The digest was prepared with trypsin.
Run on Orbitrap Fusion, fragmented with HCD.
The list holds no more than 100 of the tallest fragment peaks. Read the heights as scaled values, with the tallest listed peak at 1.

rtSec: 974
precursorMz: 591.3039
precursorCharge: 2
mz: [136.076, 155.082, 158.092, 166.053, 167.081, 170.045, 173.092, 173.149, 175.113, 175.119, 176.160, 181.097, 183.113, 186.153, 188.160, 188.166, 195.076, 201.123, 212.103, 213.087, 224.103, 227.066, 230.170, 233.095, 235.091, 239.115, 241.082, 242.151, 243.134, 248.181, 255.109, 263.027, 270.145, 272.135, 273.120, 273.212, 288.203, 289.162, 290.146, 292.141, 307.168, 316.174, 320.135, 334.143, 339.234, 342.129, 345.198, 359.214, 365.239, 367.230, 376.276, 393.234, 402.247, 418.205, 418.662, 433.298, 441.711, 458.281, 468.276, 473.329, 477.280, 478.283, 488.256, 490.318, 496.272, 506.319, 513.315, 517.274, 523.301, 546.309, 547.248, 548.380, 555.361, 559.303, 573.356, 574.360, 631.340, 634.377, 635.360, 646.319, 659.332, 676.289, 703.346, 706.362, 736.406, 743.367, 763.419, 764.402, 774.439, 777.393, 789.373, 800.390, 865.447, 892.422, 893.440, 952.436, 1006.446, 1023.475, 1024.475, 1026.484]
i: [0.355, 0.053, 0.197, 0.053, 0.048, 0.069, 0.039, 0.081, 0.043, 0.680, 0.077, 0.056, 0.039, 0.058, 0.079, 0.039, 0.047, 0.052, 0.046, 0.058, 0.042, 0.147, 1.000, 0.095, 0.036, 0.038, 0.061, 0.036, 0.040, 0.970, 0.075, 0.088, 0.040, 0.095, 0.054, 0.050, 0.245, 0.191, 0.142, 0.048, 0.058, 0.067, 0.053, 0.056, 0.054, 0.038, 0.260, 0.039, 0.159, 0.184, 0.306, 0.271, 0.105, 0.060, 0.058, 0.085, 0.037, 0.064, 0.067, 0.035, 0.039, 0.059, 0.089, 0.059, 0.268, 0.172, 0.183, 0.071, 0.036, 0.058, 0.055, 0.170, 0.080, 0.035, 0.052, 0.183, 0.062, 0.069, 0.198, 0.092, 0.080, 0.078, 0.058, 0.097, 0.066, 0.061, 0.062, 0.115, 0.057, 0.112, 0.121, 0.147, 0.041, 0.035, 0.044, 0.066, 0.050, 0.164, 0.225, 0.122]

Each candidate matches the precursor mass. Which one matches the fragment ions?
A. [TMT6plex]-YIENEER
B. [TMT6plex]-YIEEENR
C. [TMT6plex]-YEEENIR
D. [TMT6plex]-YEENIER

[TMT6plex]-YIEEENR (B). How many b and y ions does each candidate match? 7 for A, 11 for B, 5 for C and 3 for D.

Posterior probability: 99%
Fragment ions: 136.08 = Imm-Y | 158.09 = y1-NH3 | 175.12 = y1 | 230.17 = tag ion | 272.14 = y2-NH3 | 289.16 = y2 | 365.24 = a1 | 393.23 = b1 | 418.21 = y3 | 506.32 = b2 | 547.25 = y4 | 635.36 = b3 | 676.29 = y5 | 736.41 = a4 | 764.40 = b4 | 789.37 = y6 | 865.45 = a5 | 893.44 = b5